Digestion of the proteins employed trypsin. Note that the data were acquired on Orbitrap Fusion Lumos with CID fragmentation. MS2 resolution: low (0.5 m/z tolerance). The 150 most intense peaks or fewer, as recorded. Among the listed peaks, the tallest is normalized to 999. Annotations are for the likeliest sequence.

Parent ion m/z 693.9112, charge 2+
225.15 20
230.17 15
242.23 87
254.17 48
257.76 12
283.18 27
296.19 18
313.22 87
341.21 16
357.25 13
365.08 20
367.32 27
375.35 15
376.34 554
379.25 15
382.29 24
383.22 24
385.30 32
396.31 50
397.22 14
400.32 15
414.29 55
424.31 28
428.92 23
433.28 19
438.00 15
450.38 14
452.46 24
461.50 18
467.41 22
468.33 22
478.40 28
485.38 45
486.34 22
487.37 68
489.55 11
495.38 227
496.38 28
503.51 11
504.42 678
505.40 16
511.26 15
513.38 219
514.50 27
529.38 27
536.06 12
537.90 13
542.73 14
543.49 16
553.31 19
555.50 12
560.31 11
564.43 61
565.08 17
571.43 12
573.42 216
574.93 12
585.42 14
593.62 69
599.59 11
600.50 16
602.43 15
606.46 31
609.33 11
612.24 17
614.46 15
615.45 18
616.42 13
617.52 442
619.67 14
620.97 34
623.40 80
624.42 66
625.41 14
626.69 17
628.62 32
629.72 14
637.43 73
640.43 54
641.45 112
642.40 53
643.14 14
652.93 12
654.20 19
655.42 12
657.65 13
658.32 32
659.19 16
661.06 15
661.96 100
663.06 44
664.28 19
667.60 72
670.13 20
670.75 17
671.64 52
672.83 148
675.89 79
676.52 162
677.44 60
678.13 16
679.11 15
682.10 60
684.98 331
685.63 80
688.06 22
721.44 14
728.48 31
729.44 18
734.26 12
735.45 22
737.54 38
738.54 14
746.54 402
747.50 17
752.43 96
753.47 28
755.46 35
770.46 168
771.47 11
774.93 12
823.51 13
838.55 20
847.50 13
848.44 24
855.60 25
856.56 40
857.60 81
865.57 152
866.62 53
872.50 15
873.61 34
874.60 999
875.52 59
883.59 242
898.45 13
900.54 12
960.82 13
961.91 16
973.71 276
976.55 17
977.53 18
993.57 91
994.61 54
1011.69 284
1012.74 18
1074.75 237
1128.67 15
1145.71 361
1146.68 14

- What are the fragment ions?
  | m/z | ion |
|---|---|
| 376.34 | y1+ |
| 504.42 | y2+ |
| 617.52 | y3+ |
| 746.54 | y4+ |
| 874.60 | y5+ |
| 973.71 | y6+ |
| 1074.75 | y7+ |
| 1145.71 | y8+ |
| 573.42 | y8++ |
| 637.43 | y9++ |
| 242.23 | b2+ |
| 313.22 | b3+ |
| 414.29 | b4+ |
| 513.38 | b5+ |
| 641.45 | b6+ |
| 770.46 | b7+ |
| 883.59 | b8+ |
| 1011.69 | b9+ |
| 728.48 | y4-H2O+ |
| 856.56 | y5-H2O+ |
| 857.60 | y5-NH3+ |
| 225.15 | b2-NH3+ |
| 396.31 | b4-H2O+ |
| 495.38 | b5-H2O+ |
| 623.40 | b6-H2O+ |
| 752.43 | b7-H2O+ |
| 865.57 | b8-H2O+ |
| 993.57 | b9-H2O+ |
| 485.38 | a5+ |
| 855.60 | a8+ |
| 684.98 | prec-H2O++ |
| 397.22 | b4-H2O+ isotope |
| 505.40 | y2+ isotope |
| 514.50 | b5+ isotope |
| 642.40 | b6+ isotope |
| 729.44 | y4-H2O+ isotope |
| 747.50 | y4+ isotope |
| 771.47 | b7+ isotope |
| 875.52 | y5+ isotope |
| 1012.74 | b9+ isotope |
| 1146.68 | y8+ isotope |

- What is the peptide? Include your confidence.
  LQATVQELQK(+229.16) (0.99)

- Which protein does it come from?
  Coronin-1A (CORO1A, P31146), residues 440 to 449.

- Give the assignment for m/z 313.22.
  The identity of the m/z 313.22 peak is b3+: the first 3 residues (LQA), charge 1+.

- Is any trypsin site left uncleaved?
  It has none.